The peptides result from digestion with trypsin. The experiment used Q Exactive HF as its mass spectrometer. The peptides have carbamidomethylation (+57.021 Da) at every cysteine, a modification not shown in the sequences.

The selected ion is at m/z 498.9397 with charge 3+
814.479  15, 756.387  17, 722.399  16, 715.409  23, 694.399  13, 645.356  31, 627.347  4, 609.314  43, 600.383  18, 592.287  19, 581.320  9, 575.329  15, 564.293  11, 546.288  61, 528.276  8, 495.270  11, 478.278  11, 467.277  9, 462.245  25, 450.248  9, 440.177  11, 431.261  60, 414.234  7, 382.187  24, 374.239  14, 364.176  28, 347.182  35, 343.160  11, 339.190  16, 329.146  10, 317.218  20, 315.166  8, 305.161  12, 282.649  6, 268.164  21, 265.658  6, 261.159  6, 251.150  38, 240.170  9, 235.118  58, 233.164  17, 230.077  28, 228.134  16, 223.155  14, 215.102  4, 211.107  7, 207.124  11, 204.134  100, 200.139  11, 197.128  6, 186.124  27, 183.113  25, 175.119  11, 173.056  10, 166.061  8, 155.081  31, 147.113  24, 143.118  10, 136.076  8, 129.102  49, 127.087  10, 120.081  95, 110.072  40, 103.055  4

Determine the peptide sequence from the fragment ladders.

A precursor at m/z 498.9397 with charge 3+ means a neutral mass of 1493.797 Da.

y ladder from the C-terminus, baseline water + proton = 19.018:
y1 147.113: +128.095 = K
y2 204.134: +57.021 = G
y3 317.218: +113.084 = L/I
y4 374.239: +57.021 = G
y5 431.261: +57.022 = G
y6 546.288: +115.027 = D
y7 645.356: +99.068 = V
Last y ion to MH+: 849.45 = residues left unassigned

b series read N-terminus first; origin at a proton (1.007):
b? 382.187: +381.180 = residues left unassigned
b? 495.270: +113.083 = L/I
b? 609.314: +114.044 = N
b? 722.399: +113.085 = L/I

From b 722.399, y 645.356 and the neutral mass: 128.06 = Q

Combined: {381.180}LNLQVDGGLGK. These steps give only the mass of each gap. Read L as L or I.

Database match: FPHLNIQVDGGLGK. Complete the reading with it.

381.180 = FPH (calculated 381.180)
The whole peptide comes to 1493.799 Da, against 1493.797 measured.

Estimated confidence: near certain
Fragment annotation:
| m/z | ion |
|---|---|
| 147.113 | y1 |
| 204.134 | y2 |
| 317.218 | y3 |
| 374.239 | y4 |
| 431.261 | y5 |
| 546.288 | y6 |
| 645.356 | y7 |
| 382.187 | b3 |
| 495.270 | b4 |
| 609.314 | b5 |
| 305.161 | b5^2 |
| 722.399 | b6 |
| 129.102 | y1-H2O |
| 186.124 | y2-H2O |
| 414.234 | y5-NH3 |
| 528.276 | y6-H2O |
| 627.347 | y7-H2O |
| 756.387 | y8-NH3 |
| 364.176 | b3-H2O |
| 592.287 | b5-NH3 |
| 467.277 | a4 |
| 581.320 | a5 |
| 694.399 | a6 |
| 173.056 | internal DG |
| 200.139 | internal LN-CO |
| 207.124 | internal PH-CO |
| 215.102 | internal VD |
| 223.155 | internal HL-CO |
| 228.134 | internal LN |
| 230.077 | internal DGG |
| 235.118 | internal PH |
| 251.150 | internal HL |
| 329.146 | internal VDGG |
| 343.160 | internal QVD |
| 462.245 | internal PHLN |
| 478.278 | internal HLNI |
| 575.329 | internal PHLNI |
| 110.072 | imm. H |
| 120.081 | imm. F |